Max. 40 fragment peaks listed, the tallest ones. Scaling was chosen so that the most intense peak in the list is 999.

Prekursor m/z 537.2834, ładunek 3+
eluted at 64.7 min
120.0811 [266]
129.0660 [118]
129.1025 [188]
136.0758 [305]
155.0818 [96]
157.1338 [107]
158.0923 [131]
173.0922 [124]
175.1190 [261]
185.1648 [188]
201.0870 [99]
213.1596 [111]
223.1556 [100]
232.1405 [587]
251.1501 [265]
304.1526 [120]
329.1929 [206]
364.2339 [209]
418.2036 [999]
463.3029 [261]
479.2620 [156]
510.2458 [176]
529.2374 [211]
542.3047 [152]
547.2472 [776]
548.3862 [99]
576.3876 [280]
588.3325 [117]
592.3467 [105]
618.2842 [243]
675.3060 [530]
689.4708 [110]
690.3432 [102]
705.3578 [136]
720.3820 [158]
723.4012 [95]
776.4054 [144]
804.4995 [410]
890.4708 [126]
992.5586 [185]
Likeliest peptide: VLIHLIDMGAEGEGR
Match confidence: 99%
Chemical formula: C69H116N20O22S
Monoisotopic mass: 1608.8294 Da
Precursor mass error: -0.6 ppm
Organism: Myxococcus xanthus
Order taken from the database: V1-L2, I3-H4, G12-E13
Ion assignments: 175.1190 = y1 | 232.1405 = y2 | 418.2036 = y4 | 547.2472 = y5 | 618.2842 = y6 | 675.3060 = y7 | 213.1596 = b2 | 463.3029 = b4 | 576.3876 = b5 | 689.4708 = b6 | 804.4995 = b7 | 992.5586 = b9 | 158.0923 = y1-NH3 | 529.2374 = y5-H2O | 690.3432 = y13-H2O++ | 185.1648 = a2 | 129.0660 = int. GA | 173.0922 = int. AE-CO | 201.0870 = int. AE | 223.1556 = int. IH-CO | 251.1501 = int. IH | 364.2339 = int. LIH | 479.2620 = int. HLID
Apparently also in the isolation window: AHPGFPIIAYNVPGR, charge 3, m/z 536.96; its peaks: 329.1929 = y3 | 510.2458 = b5 | 542.3047 = y5 | 720.3820 = b7 | 776.4054 = y7

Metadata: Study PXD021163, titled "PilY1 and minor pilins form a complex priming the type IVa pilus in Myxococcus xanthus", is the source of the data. Species sampled: Myxococcus xanthus DK 1622. Enzyme used for proteolysis: trypsin. Note that the instrument was Q Exactive.